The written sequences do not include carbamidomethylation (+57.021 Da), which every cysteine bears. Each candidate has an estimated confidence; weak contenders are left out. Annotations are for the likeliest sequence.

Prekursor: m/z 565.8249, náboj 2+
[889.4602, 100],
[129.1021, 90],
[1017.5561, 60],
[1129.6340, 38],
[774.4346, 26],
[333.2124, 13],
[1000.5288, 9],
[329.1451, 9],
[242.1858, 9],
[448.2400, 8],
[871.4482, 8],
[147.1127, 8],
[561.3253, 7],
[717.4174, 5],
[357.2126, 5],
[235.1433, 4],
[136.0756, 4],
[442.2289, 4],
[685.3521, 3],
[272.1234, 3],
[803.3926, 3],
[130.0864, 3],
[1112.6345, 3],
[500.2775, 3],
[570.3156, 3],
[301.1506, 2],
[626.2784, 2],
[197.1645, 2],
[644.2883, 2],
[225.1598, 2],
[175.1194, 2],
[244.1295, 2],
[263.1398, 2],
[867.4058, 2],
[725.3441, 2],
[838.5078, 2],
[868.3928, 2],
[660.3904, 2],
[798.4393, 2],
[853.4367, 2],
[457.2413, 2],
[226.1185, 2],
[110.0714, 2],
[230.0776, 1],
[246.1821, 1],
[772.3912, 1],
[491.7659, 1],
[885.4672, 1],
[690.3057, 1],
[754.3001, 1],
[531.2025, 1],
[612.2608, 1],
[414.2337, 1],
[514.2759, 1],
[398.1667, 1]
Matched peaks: 889.46 is y9, 129.10 is y1-18, 1017.56 is y10, 774.43 is y8, 333.21 is y3, 1000.53 is y10-17, 329.15 is DGGV internal, 242.19 is b2, 448.24 is y4, 871.45 is y9-18, 147.11 is y1, 561.33 is y5, 717.42 is y7, 357.21 is b3, 130.09 is y1-17, 500.28 is y10-18^2+, 301.15 is KDG internal, 225.16 is b2-17, 244.13 is KD internal, 660.39 is y6, 798.44 is b8, 230.08 is DGG internal, 246.18 is y2, 885.47 is b9, 414.23 is b4
Sequence: IKDGGVIDSVK
Probability: 0.99
Modifications: none
Bond coverage: 10 of 10

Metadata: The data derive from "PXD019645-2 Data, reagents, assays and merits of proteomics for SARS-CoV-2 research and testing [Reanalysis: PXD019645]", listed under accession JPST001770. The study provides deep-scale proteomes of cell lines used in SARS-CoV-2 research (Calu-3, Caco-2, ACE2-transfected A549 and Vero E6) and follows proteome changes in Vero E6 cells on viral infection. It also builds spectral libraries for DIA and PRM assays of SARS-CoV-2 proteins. The protein sample was treated with trypsin for digestion. Recorded on Orbitrap Fusion Lumos.